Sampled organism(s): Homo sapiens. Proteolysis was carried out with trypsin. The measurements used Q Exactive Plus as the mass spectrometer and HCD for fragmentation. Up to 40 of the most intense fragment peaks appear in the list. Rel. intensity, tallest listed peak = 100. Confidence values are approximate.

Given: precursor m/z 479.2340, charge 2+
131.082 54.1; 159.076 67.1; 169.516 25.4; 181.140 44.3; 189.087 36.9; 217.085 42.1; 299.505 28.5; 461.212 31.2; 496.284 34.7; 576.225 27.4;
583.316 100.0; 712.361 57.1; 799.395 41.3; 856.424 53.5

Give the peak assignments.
{"181.140": "y_1 +R(+6.02)", "496.284": "y_4 +SID", "583.316": "y_5 +S", "712.361": "y_6 +E", "799.395": "y_7 +S", "856.424": "y_8 +G", "159.076": "b_2 +TG", "131.082": "a_2", "189.087": "int(SE-28)", "217.085": "int(SE)"}

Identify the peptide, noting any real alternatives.
TGSESSIDR(+6.02)
Probability: 99%

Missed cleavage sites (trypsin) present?
None.

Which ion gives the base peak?
The identity of the m/z 583.316 peak is y_5: the last 5 residues (SSIDR), charge 1+.

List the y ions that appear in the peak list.
y1, y4, y5, y6, y7 and y8.

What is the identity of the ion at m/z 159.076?
It is b_2 at m/z 159.076: the first 2 residues (TG), charge 1+.